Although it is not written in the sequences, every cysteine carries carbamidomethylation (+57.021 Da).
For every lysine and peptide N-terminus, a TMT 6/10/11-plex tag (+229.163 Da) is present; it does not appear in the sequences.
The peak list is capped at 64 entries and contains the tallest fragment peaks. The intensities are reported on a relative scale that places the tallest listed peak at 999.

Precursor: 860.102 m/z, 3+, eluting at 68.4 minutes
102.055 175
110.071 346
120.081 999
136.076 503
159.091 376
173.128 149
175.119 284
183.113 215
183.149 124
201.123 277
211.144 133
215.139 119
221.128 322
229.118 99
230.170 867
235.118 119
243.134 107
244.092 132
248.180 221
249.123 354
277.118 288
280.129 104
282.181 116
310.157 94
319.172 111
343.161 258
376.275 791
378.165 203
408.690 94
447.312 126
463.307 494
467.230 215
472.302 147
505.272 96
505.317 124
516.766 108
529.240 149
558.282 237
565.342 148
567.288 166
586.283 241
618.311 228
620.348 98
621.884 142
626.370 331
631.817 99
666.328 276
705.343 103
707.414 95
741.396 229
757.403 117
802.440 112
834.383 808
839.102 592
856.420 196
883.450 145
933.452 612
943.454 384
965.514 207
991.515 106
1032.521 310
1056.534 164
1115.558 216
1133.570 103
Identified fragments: 376.275 is y1 +K; 463.307 is y2 +S; 626.370 is y3 +Y; 741.396 is y4 +D; 856.420 is y5 +D; 943.454 is y6 +S; 1056.534 is y7 +L; 618.311 is b3 +CLD; 705.343 is b4 +S; 834.383 is b5 +E; 933.452 is b6 +V; 1032.521 is b7 +V; 1133.570 is b8 +T; 1115.558 is b8-H2O; 173.128 is int. VT-CO; 183.113 is int. VT-H2O; 201.123 is int. VT; 215.139 is int. EI-CO; 221.128 is int. TF-CO; 229.118 is int. LD; 243.134 is int. EI; 249.123 is int. TF; 277.118 is int. FE; 378.165 is int. TFE; 102.055 is imm E; 120.081 is imm F; 136.076 is imm Y; 230.170 is cleaved tag
Putative peptide: CLDSEVVTFEILSDDYSK (confidence 0.99)
Share of listed intensity explained: 61%; Backbone bonds with an ion: 13 of 17; Protein's organism: Mus musculus; Precursor neutral mass: 2577.284 Da; Order not shown by the fragments: C1-D3, F9-I11

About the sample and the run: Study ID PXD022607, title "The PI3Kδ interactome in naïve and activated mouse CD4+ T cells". Origin (species): Mus musculus. Recorded for this sample: material: CD4+ T cell blasts; extract: streptavidin affinity purification; mixed: p110δ-AviTag vs control pull-down, unstimulated vs TCR-stimulated. Cleaved with trypsin. Instrument used: Q Exactive Plus. Fragmentation used: HCD.